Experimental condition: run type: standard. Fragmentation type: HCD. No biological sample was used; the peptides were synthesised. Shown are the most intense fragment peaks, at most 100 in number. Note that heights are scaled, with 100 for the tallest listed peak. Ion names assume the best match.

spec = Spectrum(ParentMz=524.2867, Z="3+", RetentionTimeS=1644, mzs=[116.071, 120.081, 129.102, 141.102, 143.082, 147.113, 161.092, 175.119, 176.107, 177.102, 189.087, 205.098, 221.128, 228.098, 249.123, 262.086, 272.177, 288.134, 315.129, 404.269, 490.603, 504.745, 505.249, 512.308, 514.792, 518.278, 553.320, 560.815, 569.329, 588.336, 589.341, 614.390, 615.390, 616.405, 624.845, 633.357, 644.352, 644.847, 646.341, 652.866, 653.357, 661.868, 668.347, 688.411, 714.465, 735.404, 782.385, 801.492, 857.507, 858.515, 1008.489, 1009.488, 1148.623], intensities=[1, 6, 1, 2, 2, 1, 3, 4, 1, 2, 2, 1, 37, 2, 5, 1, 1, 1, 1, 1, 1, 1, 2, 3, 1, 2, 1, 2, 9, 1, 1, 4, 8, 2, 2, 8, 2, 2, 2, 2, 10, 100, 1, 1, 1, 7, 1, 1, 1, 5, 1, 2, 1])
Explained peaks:
661.868 → y11 2+
221.128 → a2
653.357 → y11-NH3 2+
569.329 → y9 2+
633.357 → y10 2+
735.404 → y12 2+
120.081 → imm(F)
249.123 → b2
175.119 → y1
512.308 → y8 2+
624.845 → y10-NH3 2+
652.866 → y11-H2O 2+
560.815 → y9-NH3 2+
518.278 → precursor-H2O 3+
177.102 → internal-FG-CO
490.603 → y12 3+
205.098 → internal-FG
404.269 → y6 2+
288.134 → b3-H2O
Likeliest peptide: TFGQNSEIIRHIR (very high, 99%)
Formula: C68H111N23O20
Precursor mass error: +0.4 ppm
Precursor neutral mass: 1569.838 Da